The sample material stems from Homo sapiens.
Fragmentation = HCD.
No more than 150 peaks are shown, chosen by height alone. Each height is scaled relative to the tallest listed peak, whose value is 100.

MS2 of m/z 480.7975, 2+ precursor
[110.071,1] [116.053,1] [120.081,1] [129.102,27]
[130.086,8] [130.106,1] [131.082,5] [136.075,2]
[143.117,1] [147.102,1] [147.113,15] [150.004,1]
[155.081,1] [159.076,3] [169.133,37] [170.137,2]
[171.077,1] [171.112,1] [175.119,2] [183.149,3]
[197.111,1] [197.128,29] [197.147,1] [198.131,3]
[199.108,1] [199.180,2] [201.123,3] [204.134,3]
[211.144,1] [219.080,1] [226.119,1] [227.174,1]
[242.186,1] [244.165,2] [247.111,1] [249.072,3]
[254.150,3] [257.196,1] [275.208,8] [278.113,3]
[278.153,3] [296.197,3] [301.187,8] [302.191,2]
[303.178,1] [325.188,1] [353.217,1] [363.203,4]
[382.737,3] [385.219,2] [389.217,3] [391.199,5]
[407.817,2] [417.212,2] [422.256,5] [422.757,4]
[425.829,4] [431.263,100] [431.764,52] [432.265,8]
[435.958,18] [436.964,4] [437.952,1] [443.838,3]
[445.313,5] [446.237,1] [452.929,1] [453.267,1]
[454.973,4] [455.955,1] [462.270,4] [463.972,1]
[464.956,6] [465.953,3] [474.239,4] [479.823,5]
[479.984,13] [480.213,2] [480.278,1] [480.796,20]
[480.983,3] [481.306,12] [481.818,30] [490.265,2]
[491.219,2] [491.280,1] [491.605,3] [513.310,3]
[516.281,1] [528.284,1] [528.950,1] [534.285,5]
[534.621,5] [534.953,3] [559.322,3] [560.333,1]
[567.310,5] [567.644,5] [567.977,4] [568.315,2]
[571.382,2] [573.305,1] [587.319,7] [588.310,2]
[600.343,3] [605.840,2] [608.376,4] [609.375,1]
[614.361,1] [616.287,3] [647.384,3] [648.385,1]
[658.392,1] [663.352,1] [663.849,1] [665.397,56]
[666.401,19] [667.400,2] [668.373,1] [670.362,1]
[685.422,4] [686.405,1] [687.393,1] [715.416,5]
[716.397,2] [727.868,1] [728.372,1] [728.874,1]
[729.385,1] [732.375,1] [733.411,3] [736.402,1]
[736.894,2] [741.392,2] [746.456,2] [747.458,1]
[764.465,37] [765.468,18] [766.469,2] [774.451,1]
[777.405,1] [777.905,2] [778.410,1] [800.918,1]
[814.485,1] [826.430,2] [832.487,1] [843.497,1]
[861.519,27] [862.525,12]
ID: VPVGYGIKK
Match probability: 0.99
Formula: C46H77N11O11 | Theoretical neutral mass: 959.5804 Da | Mass error: +0.0 ppm | Explained intensity: 64% | Bond coverage: 8 of 8 | Source protein: Elongation factor 1-beta (EEF1B2, P24534) | Residues: 178-186 | Stretches of unproven order: none
Peaks accounted for:
129.10,y1-H2O
130.09,y1-NH3
130.11,y1-H2O 13C
136.08,immonium Y
143.12,internal GI-CO
147.11,y1
169.13,a2
170.14,a2 13C
171.11,internal GI
197.13,b2
198.13,b2 13C
242.19,internal IK
254.15,internal PVG
257.20,y2-H2O
275.21,y2
278.11,internal GYG
296.20,b3
353.22,b4
382.74,y7++
391.20,internal GYGI
417.21,internal PVGY
431.26,y8++
431.76,y8++ 13C
432.27,y8++ 13C2
445.31,y4
462.27,internal YGIK
480.80,p++
516.28,b5
573.31,b6
587.32,internal PVGYGI
608.38,y5
609.38,y5 13C
665.40,y6
666.40,y6 13C
667.40,y6 13C2
668.37,b7-H2O
764.47,y7
765.47,y7 13C
766.47,y7 13C2
814.49,b8
861.52,y8
862.53,y8 13C